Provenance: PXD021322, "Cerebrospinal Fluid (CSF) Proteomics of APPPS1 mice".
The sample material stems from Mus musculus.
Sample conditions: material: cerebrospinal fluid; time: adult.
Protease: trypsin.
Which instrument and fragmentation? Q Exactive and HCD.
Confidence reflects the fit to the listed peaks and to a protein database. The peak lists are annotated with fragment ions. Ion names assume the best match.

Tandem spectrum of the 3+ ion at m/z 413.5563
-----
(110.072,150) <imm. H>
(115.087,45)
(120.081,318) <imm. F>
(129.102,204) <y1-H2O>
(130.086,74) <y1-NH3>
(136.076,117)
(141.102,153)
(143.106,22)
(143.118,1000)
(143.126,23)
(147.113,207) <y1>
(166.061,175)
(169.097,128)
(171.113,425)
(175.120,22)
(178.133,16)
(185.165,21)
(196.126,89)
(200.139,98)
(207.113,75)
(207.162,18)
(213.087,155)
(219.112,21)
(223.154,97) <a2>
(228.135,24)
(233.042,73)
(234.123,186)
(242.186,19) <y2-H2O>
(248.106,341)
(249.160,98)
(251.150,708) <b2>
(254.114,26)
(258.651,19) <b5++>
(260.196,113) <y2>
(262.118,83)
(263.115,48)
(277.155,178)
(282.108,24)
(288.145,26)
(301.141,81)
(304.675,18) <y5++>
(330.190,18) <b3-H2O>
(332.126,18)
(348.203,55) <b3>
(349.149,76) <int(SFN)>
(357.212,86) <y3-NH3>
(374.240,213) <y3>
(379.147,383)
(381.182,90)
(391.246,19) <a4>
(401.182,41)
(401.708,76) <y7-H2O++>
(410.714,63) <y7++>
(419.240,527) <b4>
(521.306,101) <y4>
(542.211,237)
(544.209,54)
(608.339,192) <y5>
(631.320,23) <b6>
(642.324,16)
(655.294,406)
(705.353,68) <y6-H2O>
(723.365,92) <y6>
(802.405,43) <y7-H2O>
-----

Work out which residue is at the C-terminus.
K, lysine.

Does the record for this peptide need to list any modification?
Negative.

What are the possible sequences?
LHPAPDSFNLK
Estimated probability: 99%

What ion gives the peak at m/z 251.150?
Peak at m/z 251.150, assigned b2: the first 2 residues (LH), charge 1+.

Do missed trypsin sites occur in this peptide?
Missed cleavages: none.

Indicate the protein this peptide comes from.
Prepronociceptin (Pnoc, Q64387), residues 32 to 42.